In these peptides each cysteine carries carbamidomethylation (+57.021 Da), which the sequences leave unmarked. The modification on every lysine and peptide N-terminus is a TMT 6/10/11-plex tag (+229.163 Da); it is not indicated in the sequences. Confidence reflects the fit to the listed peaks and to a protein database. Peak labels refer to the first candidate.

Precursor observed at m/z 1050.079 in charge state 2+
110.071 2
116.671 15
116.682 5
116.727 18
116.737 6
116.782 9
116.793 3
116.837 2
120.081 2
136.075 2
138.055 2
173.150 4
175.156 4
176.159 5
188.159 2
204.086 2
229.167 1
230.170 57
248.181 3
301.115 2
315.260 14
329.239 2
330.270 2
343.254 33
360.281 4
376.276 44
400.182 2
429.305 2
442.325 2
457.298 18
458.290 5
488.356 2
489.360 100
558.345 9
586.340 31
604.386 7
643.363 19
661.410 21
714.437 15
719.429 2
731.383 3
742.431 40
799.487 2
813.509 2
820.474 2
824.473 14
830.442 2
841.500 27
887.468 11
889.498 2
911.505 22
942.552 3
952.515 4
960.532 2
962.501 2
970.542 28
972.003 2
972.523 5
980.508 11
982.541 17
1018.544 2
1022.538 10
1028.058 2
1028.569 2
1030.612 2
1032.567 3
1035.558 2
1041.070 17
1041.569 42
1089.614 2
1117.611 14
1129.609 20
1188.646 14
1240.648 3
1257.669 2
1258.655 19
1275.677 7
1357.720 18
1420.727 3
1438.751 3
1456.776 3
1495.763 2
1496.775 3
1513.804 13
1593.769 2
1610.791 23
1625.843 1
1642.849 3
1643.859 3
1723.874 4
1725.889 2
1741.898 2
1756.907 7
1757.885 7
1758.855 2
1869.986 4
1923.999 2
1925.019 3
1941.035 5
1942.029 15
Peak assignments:
m/z 376.276: y1
m/z 489.360: y2
m/z 604.386: y3
m/z 661.410: y4
m/z 824.473: y5
m/z 911.505: y6
m/z 982.541: y7
m/z 1129.609: y8
m/z 1258.655: y9
m/z 1357.720: y10
m/z 1513.804: y12
m/z 1642.849: y13
m/z 1756.907: y14
m/z 343.254: b1
m/z 457.298: b2
m/z 586.340: b3
m/z 643.363: b4
m/z 742.431: b5
m/z 841.500: b6
m/z 970.542: b7
m/z 1117.611: b8
m/z 1188.646: b9
m/z 1275.677: b10
m/z 1438.751: b11
m/z 1495.763: b12
m/z 1610.791: b13
m/z 1723.874: b14
m/z 1240.648: y9-18
m/z 1496.775: y12-17
m/z 1257.669: b10-18
m/z 1420.727: b11-18
m/z 1593.769: b13-17
m/z 315.260: a1
m/z 429.305: a2
m/z 558.345: a3
m/z 714.437: a5
m/z 813.509: a6
m/z 942.552: a7
m/z 1089.614: a8
m/z 1041.070: parent-18^2
m/z 1041.569: parent-17^2
m/z 301.115: int(NEG)
m/z 400.182: int(NEGV)
m/z 120.081: imm(F)
m/z 136.075: imm(Y)
m/z 230.170: whole tag
m/z 1643.859: y13 13C
Possible identities:
1. LNEGVVEFASYGDLK (99%)
Formula: C90[13C]8H153N19[15N]2O29 | Monoisotopic mass: 2098.1352 Da | Bonds covered: 14 of 14 | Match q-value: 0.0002 | Order taken from the database: none

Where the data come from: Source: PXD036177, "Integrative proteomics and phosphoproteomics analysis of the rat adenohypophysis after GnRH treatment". The sample is from Rattus norvegicus. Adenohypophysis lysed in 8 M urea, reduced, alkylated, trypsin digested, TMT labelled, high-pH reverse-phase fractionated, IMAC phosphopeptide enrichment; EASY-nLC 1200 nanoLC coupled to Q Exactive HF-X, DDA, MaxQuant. Sample details: material: adenohypophysis; multiplexed conditions: negative control and GnRH (gonadorelin) treated. Enzymatic digestion was performed using trypsin. Fragmentation = HCD.